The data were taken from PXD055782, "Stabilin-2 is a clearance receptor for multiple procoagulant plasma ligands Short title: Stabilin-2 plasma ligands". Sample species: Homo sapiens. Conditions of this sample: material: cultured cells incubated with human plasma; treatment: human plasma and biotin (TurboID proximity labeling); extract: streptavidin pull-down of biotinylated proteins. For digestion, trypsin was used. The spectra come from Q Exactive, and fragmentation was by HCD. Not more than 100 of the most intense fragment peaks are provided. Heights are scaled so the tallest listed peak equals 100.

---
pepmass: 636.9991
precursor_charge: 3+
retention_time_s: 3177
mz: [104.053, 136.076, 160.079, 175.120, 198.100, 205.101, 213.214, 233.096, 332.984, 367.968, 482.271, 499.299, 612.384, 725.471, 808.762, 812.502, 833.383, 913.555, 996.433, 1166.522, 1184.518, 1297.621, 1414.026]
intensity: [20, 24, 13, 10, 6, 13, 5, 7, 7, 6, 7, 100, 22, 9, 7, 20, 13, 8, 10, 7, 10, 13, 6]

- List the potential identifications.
  MTLDRSEYTSLIPNLR (confidence 99%)

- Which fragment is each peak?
  175.120 [y1], 499.299 [y4], 612.384 [y5], 725.471 [y6], 812.502 [y7], 913.555 [y8], 233.096 [b2], 833.383 [b7], 996.433 [b8], 1184.518 [b10], 1297.621 [b11], 482.271 [y4-NH3], 1166.522 [b10-H2O], 205.101 [a2], 104.053 [M immonium], 136.076 [Y immonium]

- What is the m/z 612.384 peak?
  The peak at m/z 612.384 comes from y5, that is, the last 5 residues (IPNLR), charge 1+.

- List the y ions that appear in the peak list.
  y1, y4, y5, y6, y7 and y8.

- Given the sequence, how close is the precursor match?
  Since the calculated m/z is 636.9998, the error works out to -1.1 ppm.

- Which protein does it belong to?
  Low-density lipoprotein receptor (LDLR, P01130), residues 412 to 427.